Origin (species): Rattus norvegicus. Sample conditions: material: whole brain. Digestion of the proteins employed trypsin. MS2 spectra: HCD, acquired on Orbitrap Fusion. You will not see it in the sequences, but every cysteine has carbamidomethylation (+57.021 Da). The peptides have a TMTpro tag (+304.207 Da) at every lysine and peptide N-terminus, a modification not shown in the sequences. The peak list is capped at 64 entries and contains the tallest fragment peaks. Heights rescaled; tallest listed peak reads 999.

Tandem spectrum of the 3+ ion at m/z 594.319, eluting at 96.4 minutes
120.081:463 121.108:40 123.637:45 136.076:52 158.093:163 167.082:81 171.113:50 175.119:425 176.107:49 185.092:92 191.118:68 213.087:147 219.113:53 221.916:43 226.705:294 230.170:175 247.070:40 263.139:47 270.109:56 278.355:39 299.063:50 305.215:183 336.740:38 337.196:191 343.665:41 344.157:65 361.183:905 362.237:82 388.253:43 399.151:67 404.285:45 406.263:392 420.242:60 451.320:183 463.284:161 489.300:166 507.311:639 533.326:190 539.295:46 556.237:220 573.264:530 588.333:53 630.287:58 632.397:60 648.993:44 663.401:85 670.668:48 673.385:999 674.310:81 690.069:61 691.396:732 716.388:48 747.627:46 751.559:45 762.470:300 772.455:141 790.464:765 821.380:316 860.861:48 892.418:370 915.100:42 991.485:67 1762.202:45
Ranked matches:
1. TTPSVVAFTPDGER [confident]
Formula: C72[13C]7H126N18[15N]2O26; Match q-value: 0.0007; Species: Rattus norvegicus; Precursor neutral mass: 1779.935 Da
Fragment annotation: Imm-F at 120.081, y1-NH3 at 158.093, internal PS-H2O at 167.082, internal VA at 171.113, y1 at 175.119, internal PS at 185.092, internal AF-CO at 191.118, internal PD at 213.087, internal AF at 219.113, internal PDG at 270.109, intact tag at 305.215, y3-NH3 at 344.157, y3 at 361.183, internal PDGE at 399.151, b1 at 406.263, b2-H2O at 489.300, b2 at 507.311, y5-NH3 at 556.237, y5 at 573.264, a4 at 663.401, b4-H2O at 673.385, y6 at 674.310, b4 at 691.396, a5 at 762.470, b5-H2O at 772.455, b5 at 790.464, y7 at 821.380, y8 at 892.418, y9 at 991.485